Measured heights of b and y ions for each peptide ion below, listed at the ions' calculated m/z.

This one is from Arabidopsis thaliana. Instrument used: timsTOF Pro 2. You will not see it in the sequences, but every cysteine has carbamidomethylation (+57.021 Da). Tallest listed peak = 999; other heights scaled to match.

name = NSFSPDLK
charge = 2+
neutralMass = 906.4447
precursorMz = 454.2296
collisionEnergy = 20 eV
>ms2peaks
260.197 <999> y2, 349.151 <659> b3, 472.277 <592> y4, 559.309 <570> y5, 648.262 <437> b6
706.377 <888> y6, 793.409 <407> y7
//

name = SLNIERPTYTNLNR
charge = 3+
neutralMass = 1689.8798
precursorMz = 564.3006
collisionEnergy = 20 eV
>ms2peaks
315.166 <999> b3, 516.289 <405> y4, 567.804 <711> y9^2+, 617.337 <134> y5, 632.326 <339> y10^2+
688.868 <552> y11^2+, 745.889 <711> y12^2+, 780.400 <88> y6
//

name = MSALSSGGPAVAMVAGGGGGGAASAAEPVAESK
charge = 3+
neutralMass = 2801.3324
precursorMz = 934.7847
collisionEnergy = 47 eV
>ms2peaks
290.117 <999> b3, 363.187 <809> y3, 403.201 <407> b4, 494.751 <847> y10^2+, 577.265 <679> b6
630.346 <543> y6, 691.308 <711> b8, 759.388 <467> y7, 830.425 <559> y8, 859.398 <483> b10
901.463 <179> y9, 958.466 <320> b11, 988.495 <543> y10, 1029.503 <445> b12, 1059.532 <315> y11
1130.569 <532> y12, 1160.544 <407> b13, 1259.612 <380> b14, 1301.633 <364> y15
//

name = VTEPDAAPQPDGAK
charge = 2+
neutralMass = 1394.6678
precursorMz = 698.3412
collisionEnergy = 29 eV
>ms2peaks
542.246 <960> b5, 613.283 <480> b6, 684.320 <616> b7, 712.362 <636> y7, 781.373 <324> b8
783.400 <753> y8, 854.437 <688> y9, 909.431 <960> b9, 969.464 <869> y10, 1066.516 <999> y11
1195.559 <532> y12
//

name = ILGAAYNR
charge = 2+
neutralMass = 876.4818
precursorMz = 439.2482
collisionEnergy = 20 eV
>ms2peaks
452.225 <524> y3, 523.262 <609> y4, 594.299 <553> y5, 651.321 <999> y6, 764.405 <999> y7
//

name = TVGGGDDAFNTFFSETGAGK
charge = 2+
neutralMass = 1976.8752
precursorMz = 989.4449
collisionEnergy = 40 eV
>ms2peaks
332.193 <765> y4, 433.241 <467> y5, 562.283 <803> y6, 602.242 <224> b7, 649.315 <700> y7
673.279 <467> b8, 796.384 <607> y8, 820.347 <794> b9, 934.390 <999> b10, 943.452 <850> y9
1035.438 <821> b11, 1044.500 <943> y10, 1158.543 <514> y11, 1305.611 <327> y12, 1545.649 <215> b15
//

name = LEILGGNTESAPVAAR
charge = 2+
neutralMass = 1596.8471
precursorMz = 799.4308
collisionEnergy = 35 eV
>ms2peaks
356.218 <590> b3, 469.302 <65> b4, 513.314 <753> y5, 583.345 <726> b6, 671.383 <688> y7
798.436 <714> b8, 800.426 <500> y8, 901.474 <999> y9, 1015.517 <84> y10, 1072.538 <460> y11
1129.560 <350> y12
//

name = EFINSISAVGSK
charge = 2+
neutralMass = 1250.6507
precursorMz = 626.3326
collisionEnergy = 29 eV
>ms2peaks
277.118 <888> b2, 291.166 <999> y3, 461.272 <888> y5, 548.304 <982> y6, 661.388 <666> y7
748.420 <819> y8, 862.463 <598> y9, 975.547 <359> y10
//